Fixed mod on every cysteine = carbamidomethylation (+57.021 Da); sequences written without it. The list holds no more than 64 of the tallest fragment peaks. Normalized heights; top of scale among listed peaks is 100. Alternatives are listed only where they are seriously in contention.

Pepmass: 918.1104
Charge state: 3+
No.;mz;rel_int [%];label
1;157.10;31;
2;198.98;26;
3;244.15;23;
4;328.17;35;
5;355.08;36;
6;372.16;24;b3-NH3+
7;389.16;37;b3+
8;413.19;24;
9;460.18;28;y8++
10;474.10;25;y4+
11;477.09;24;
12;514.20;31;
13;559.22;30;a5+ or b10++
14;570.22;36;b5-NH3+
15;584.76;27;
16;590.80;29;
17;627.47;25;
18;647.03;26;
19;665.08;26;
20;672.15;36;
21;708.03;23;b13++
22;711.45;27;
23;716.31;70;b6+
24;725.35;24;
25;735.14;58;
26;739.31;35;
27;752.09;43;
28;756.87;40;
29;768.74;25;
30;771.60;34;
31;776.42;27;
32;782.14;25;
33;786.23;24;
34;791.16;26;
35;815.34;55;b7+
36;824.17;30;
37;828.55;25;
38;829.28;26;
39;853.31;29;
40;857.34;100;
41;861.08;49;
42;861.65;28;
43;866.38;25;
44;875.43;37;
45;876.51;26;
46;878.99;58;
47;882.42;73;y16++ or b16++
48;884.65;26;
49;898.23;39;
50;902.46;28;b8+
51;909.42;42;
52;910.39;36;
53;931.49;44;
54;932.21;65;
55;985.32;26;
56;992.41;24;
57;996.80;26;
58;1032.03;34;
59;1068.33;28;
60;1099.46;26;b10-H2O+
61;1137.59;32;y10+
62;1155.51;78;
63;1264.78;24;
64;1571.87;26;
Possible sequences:
- M[Oxidation]LQPTEVSSQPTVNSFANM[Oxidation]IATPEK (90%)
Mods: oxidation on M1 and oxidation on M19
Chemical formula: C117H190N30O42S2
Monoisotopic mass: 2751.3095 Da
Bonds covered: 8 of 24
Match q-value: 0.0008

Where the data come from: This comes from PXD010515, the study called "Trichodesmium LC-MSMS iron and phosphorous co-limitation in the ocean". Sample origin: Trichodesmium erythraeum IMS101. Sample conditions: strain: IMS101. The protease used was trypsin. Data were collected on Orbitrap Fusion. The fragment scans are low resolution (about ±0.5 m/z).